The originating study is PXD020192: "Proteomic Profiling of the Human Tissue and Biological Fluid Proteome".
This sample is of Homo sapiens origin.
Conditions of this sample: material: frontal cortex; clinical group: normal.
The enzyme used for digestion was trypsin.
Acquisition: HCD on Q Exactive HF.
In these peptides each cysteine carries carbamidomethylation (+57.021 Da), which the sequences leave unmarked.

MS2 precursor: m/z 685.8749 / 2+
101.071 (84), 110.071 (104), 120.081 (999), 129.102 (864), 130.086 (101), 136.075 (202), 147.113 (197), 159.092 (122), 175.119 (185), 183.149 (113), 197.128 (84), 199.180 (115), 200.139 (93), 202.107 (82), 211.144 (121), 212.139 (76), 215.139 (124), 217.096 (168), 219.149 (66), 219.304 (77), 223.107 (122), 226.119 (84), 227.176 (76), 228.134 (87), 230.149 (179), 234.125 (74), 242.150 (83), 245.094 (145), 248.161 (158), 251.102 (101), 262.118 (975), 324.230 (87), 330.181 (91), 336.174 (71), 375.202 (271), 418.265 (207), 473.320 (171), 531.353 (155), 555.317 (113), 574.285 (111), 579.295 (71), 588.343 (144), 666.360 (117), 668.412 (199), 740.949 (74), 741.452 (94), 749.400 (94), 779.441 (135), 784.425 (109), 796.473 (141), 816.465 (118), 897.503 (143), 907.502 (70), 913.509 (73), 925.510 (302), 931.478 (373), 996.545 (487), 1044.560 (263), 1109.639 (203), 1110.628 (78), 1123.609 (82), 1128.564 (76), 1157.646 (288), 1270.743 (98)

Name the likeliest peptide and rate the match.
1) FNLAEQHLGLTK, 99%

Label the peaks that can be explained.
101.07 = imm. Q, 110.07 = imm. H, 120.08 = imm. F, 129.10 = y1-H2O, 130.09 = y1-NH3, 147.11 = y1, 197.13 = LT-H2O internal, 200.14 = NL-CO internal, 215.14 = LT internal, 228.13 = NL internal, 230.15 = y2-H2O, 234.13 = a2, 245.09 = b2-NH3, 248.16 = y2, 262.12 = b2, 375.20 = b3, 418.27 = y4, 531.35 = y5, 555.32 = y10++, 668.41 = y6, 779.44 = y7-NH3, 796.47 = y7, 907.50 = y8-H2O, 925.51 = y8, 996.55 = y9, 1109.64 = y10, 1123.61 = b10

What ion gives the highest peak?
At m/z 120.081 the ion is imm. F, which denotes the immonium ion of phenylalanine.

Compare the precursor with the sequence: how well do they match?
The theoretical value, m/z 685.8750, yields a relative error of -0.1 ppm.

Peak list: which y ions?
y1, y2, y4, y5, y6, y7, y8, y9 and y10.